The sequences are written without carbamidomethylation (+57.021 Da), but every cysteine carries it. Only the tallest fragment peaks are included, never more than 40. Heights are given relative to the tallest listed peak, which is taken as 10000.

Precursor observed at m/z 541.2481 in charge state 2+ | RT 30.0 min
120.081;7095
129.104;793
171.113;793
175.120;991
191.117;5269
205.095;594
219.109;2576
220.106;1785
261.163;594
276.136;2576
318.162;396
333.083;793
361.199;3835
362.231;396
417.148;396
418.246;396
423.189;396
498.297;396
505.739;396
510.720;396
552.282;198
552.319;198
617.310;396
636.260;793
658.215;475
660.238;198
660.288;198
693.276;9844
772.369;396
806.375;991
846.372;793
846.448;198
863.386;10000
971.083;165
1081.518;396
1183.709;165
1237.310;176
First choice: AFGLGCDWR, 99%
Modified residues: only the fixed ones
Formula: C48H68N14O13S
Calculated mass: 1080.4811 Da
Error: +0.5 ppm
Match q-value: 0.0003
Protein: leucine--tRNA ligase (LOC101506554, A0A1S2YLZ5)
Protein positions: 231-239
Identified fragments:
y7+	863.386
y5+	693.276
Imm-F	120.081
a2+	191.117
y2+	361.199
b2+	219.109
b3+	276.136
y1+	175.120
y6+	806.375
GL internal	171.113
y4+	636.260
y7-NH3+	846.372
y7-H2O++	423.189
y8++	505.739

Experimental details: The sample was prepared from Cicer arietinum. Phenol extraction with methanolic ammonium acetate precipitation, TFE-based in-solution trypsin digestion, TiO2 phosphopeptide enrichment; LC-MS/MS on TripleTOF 6600. The peptides come from proteins digested with trypsin. Instrument used: TripleTOF 6600.